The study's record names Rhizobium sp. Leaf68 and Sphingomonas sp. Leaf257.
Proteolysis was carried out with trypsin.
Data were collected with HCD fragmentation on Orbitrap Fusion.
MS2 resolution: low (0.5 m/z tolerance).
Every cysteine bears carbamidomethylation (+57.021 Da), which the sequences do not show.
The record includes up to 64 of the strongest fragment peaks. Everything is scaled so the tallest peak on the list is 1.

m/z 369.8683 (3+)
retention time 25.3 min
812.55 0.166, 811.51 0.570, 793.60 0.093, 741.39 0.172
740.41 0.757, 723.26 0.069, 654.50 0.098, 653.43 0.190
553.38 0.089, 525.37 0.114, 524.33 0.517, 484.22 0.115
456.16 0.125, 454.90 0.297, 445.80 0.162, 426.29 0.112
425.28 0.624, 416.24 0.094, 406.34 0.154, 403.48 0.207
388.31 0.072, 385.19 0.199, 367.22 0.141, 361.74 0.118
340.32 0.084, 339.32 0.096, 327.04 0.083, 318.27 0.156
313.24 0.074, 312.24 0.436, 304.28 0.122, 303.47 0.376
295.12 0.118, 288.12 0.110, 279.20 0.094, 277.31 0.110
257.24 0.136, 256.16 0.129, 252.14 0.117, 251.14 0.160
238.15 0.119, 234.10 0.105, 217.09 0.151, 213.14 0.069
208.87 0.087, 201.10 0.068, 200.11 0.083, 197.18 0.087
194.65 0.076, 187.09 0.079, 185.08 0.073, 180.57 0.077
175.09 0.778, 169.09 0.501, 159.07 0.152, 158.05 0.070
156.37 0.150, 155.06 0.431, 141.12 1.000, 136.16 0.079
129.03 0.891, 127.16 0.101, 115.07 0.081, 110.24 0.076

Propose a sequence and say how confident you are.
AGAPASEVLHR - 0.99

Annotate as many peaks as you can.
175.09 y1, 312.24 y2, 425.28 y3, 524.33 y4, 653.43 y5, 740.41 y6, 811.51 y7, 406.34 y7 2+, 454.90 y8 2+, 303.47 y8 3+, 129.03 b2, 200.11 b3, 185.08 b5 2+, 158.05 y1-NH3, 295.12 y2-NH3, 279.20 b4-H2O, 110.24 Imm-H, 426.29 y3 isotope, 525.37 y4 isotope, 654.50 y5 isotope, 741.39 y6 isotope, 812.55 y7 isotope